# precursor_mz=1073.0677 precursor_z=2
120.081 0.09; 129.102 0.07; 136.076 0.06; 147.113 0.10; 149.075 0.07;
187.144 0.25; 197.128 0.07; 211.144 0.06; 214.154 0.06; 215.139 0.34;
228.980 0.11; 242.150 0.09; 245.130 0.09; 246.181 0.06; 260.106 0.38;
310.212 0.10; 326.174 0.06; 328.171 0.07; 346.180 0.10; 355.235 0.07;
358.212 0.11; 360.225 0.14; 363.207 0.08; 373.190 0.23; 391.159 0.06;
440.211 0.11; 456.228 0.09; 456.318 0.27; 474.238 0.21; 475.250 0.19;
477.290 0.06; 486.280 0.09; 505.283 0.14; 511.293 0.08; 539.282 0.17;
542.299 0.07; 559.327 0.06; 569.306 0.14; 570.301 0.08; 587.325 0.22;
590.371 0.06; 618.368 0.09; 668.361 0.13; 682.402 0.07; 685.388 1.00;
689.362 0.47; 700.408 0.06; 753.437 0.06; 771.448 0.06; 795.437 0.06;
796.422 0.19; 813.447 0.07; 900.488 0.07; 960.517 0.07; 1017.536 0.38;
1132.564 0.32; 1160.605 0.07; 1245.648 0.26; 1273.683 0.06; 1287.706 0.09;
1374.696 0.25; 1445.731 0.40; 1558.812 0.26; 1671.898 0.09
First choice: TLMQLLAEIDGFQPLDNVK - very high
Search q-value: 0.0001
Order not fixed by the main ion series: T1-L2, P14-L15
Assignments:
120.081 0.09 (F immonium); 129.102 0.07 (y1-H2O); 136.076 0.06 (unknown); 147.113 0.10 (y1); 149.075 0.07 (unknown);
187.144 0.25 (a2); 197.128 0.07 (b2-H2O); 211.144 0.06 (internal-PL); 214.154 0.06 (internal-QL-CO); 215.139 0.34 (b2);
228.980 0.11 (unknown); 242.150 0.09 (internal-QL); 245.130 0.09 (internal-LM); 246.181 0.06 (y2); 260.106 0.38 (internal-MQ);
310.212 0.10 (unknown); 326.174 0.06 (internal-PLD); 328.171 0.07 (b3-H2O); 346.180 0.10 (b3); 355.235 0.07 (internal-QLL);
358.212 0.11 (unknown); 360.225 0.14 (y3); 363.207 0.08 (unknown); 373.190 0.23 (internal-LMQ); 391.159 0.06 (unknown);
440.211 0.11 (internal-PLDN); 456.228 0.09 (b4-H2O); 456.318 0.27 (unknown); 474.238 0.21 (b4); 475.250 0.19 (y4);
477.290 0.06 (unknown); 486.280 0.09 (unknown); 505.283 0.14 (unknown); 511.293 0.08 (unknown); 539.282 0.17 (internal-PLDNV);
542.299 0.07 (unknown); 559.327 0.06 (a5); 569.306 0.14 (unknown); 570.301 0.08 (b5-NH3); 587.325 0.22 (b5);
590.371 0.06 (unknown); 618.368 0.09 (unknown); 668.361 0.13 (y6-NH3); 682.402 0.07 (b6-H2O); 685.388 1.00 (y6);
689.362 0.47 (unknown); 700.408 0.06 (b6); 753.437 0.06 (b7-H2O); 771.448 0.06 (b7); 795.437 0.06 (y7-H2O);
796.422 0.19 (y7-NH3); 813.447 0.07 (y7); 900.488 0.07 (b8); 960.517 0.07 (y8); 1017.536 0.38 (y9);
1132.564 0.32 (y10); 1160.605 0.07 (unknown); 1245.648 0.26 (y11); 1273.683 0.06 (unknown); 1287.706 0.09 (unknown);
1374.696 0.25 (y12); 1445.731 0.40 (y13); 1558.812 0.26 (y14); 1671.898 0.09 (y15)

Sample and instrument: Sample details: organism: Metallosphaera javensis; material: whole cells; treatment: none (host monoculture). Cleaved with trypsin. Which instrument and fragmentation? Orbitrap Exploris 480 and HCD.